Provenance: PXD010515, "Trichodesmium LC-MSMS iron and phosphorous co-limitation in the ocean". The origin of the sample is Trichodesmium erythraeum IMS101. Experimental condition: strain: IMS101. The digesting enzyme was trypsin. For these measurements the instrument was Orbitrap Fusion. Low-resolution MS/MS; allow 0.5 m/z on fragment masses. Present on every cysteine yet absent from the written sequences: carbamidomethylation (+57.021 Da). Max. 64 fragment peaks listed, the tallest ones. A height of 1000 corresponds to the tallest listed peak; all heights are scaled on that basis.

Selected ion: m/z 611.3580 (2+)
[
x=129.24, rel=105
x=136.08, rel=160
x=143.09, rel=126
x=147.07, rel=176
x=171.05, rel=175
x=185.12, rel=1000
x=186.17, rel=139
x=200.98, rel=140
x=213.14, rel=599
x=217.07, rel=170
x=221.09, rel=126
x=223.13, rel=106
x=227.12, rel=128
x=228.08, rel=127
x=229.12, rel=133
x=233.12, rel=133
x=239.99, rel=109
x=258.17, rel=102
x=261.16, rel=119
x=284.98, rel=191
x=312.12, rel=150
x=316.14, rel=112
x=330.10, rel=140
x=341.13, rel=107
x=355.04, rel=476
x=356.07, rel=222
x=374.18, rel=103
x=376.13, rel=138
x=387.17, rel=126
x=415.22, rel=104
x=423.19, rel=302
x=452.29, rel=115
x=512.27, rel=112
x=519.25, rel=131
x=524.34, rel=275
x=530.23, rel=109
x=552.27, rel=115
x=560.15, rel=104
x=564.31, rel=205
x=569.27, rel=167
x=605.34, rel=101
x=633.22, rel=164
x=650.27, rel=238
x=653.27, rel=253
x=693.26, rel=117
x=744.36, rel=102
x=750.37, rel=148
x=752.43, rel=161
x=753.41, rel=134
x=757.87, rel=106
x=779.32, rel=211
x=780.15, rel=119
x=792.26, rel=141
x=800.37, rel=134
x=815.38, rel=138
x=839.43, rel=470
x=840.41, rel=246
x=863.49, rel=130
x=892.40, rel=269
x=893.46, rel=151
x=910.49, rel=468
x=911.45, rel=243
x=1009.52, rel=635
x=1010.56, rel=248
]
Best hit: IVVASVETYLK
Conf.: 0.99
Mods: none
Calculated mass: 1220.7016 Da
Mass error: -0.2 ppm
Share of listed intensity explained: 47%
Bond coverage: 8 of 10
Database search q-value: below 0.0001
Source protein: Gas vesicle protein A (gvpA, Q112M8)
Residues: 46-56
Precursor neutral mass: 1220.701 Da
Order not fixed by the main ion series: I1-V2, Y9-L10
Explained peaks: 147.07 = y1, 423.19 = y3, 524.34 = y4, 653.27 = y5, 752.43 = y6, 839.43 = y7, 910.49 = y8, 1009.52 = y9, 213.14 = b2, 312.12 = b3, 569.27 = b6, 892.40 = y8-18, 452.29 = b5-18, 185.12 = a2, 136.08 = immonium Y, 840.41 = y7 isotope, 911.45 = y8 isotope, 1010.56 = y9 isotope